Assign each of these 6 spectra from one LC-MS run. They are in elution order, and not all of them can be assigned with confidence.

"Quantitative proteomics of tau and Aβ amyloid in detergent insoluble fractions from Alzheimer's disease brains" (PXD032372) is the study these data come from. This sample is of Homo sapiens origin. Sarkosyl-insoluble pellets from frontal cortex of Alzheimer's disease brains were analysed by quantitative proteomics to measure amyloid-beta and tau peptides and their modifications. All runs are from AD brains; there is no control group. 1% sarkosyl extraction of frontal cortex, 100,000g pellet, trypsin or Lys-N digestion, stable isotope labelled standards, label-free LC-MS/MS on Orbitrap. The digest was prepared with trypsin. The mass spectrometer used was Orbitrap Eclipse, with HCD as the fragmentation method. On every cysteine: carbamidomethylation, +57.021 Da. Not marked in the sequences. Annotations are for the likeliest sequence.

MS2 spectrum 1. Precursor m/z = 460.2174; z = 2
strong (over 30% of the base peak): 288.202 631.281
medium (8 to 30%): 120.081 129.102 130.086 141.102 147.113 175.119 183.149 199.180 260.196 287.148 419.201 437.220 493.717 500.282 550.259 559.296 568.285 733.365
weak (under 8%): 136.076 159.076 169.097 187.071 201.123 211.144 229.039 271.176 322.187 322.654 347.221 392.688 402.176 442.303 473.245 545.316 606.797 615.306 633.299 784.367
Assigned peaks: 175.119 [y1] | 733.365 [y6] | 187.071 [b2] | 159.076 [a2]
Ranking:
#1 GEGEICVR (confidence 25%)
#2 GEMENALR (confidence 5%)
More than one peptide fits the precursor and some of the fragments.
Another precursor seems to contribute: FRDPDLR [z=2] - 288.202 [y2] | 419.201 [b3] | 500.282 [y4] | 615.306 [y5] | 631.281 [b5]

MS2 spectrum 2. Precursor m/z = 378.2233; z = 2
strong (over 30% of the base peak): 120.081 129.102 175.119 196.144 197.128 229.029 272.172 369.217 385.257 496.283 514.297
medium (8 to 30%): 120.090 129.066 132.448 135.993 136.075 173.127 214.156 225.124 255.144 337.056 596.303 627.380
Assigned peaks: 175.119 [y1] | 272.172 [y2] | 385.257 [y3] | 627.380 [y5] | 129.066 [b2] | 255.144 [y2-NH3] | 369.217 [precursor-H2O++]
Ranking:
#1 GAEILPR (confidence 55%)
#2 AAVELPR (confidence 5%)
#3 GAIELPR (confidence 5%)

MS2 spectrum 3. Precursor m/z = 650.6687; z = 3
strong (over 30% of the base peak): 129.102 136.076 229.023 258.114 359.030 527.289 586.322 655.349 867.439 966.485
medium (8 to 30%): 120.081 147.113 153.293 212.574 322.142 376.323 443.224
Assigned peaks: 147.113 [y1] | 966.485 [y8] | 527.289 [b5] | 655.349 [b6] | 443.224 [b8++] | 129.102 [y1-H2O] | 120.081 [b2-NH3++] | 867.439 [b8-H2O] | 136.076 [immonium Y]
Ranking:
#1 RVEAAQETVADYQQTIK (confidence 90%)
Mods: none
Theoretical neutral mass: 1948.9854 Da
Share of listed intensity explained: 55%
Residues whose order the peaks leave open: R1-A5, E7-T8, A10-I16

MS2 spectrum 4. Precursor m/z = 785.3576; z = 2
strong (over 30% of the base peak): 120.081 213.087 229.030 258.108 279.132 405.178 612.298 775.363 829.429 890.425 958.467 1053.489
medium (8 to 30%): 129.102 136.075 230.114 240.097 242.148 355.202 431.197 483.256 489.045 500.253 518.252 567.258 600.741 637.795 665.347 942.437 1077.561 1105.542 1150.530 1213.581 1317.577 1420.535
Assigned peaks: none made
Ranking: no confident match

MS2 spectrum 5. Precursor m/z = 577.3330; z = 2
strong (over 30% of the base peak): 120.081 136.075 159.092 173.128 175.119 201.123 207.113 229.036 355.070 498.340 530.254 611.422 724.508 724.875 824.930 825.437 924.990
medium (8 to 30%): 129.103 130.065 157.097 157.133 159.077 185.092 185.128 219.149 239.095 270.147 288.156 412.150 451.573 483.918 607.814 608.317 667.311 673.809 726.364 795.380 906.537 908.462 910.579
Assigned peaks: 175.119 [y1] | 498.340 [y4] | 611.422 [y5] | 724.508 [y6] | 910.579 [y8] | 412.150 [b4-H2O]
Ranking:
#1 ENGELLPILR (confidence 90%)
Mods: none
Theoretical neutral mass: 1152.6503 Da
Share of listed intensity explained: 16%
Residues whose order the peaks leave open: E1-N2, G3-E4, P7-L9

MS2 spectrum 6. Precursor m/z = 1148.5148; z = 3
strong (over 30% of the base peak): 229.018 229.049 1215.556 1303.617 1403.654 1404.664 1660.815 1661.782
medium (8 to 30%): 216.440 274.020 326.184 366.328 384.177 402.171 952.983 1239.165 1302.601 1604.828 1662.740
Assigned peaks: none made
Ranking: no confident match